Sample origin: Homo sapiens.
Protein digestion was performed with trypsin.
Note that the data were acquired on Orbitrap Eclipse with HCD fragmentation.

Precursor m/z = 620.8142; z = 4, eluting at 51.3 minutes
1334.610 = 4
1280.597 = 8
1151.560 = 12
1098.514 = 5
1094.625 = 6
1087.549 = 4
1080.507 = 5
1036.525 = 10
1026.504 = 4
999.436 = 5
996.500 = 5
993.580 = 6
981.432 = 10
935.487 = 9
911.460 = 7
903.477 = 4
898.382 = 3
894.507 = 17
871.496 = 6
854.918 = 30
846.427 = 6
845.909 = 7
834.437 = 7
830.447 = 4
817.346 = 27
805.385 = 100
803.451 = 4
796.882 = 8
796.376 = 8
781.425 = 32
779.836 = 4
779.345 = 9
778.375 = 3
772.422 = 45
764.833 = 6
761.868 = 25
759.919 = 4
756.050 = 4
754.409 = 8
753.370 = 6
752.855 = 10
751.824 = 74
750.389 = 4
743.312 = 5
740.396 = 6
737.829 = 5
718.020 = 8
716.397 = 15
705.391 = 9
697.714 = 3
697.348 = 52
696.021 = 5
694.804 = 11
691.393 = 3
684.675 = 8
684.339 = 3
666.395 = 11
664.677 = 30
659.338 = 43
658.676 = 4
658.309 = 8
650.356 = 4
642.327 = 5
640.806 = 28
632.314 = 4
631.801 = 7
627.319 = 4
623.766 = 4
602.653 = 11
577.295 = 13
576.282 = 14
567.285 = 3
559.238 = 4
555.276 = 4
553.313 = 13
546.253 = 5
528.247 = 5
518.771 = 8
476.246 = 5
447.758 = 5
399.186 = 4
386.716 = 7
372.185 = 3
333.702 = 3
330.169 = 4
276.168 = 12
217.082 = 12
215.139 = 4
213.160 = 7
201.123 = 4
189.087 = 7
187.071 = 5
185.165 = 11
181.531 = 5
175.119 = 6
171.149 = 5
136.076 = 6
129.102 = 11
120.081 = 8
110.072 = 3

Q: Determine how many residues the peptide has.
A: 22 residues.

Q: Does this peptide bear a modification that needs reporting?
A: No, nothing to report.

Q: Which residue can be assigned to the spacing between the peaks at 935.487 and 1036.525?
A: The two peaks differ by 101.038; this matches threonine (T), residue mass 101.048.

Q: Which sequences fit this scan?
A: NKESSLLVSELEDTTEKTAETR
How sure: high

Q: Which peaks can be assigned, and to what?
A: 175.119 y1 | 276.168 y2 | 476.246 y4 | 577.295 y5 | 705.391 y6 | 834.437 y7 | 935.487 y8 | 1036.525 y9 | 518.771 y9(2+) | 1151.560 y10 | 576.282 y10(2+) | 1280.597 y11 | 640.806 y11(2+) | 697.348 y12(2+) | 761.868 y13(2+) | 805.385 y14(2+) | 854.918 y15(2+) | 911.460 y16(2+) | 372.185 b3 | 546.253 b5 | 659.338 b6 | 330.169 b6(2+) | 772.422 b7 | 386.716 b7(2+) | 871.496 b8 | 1087.549 b10 | 567.285 y10-H2O(2+) | 631.801 y11-H2O(2+) | 752.855 y13-H2O(2+) | 796.376 y14-H2O(2+) | 796.882 y14-NH3(2+) | 845.909 y15-H2O(2+) | 528.247 b5-H2O | 754.409 b7-H2O | 185.165 int LV-CO | 189.087 int ES-CO | 201.123 int SL | 213.160 int LV | 217.082 int ES

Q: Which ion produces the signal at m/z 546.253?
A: mz=546.253; ion=b5; description=the first 5 residues (NKESS), charge 1+

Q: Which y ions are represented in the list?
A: y1, y2, y4, y5, y6, y7, y8, y9, y10, y11, y12, y13, y14, y15 and y16.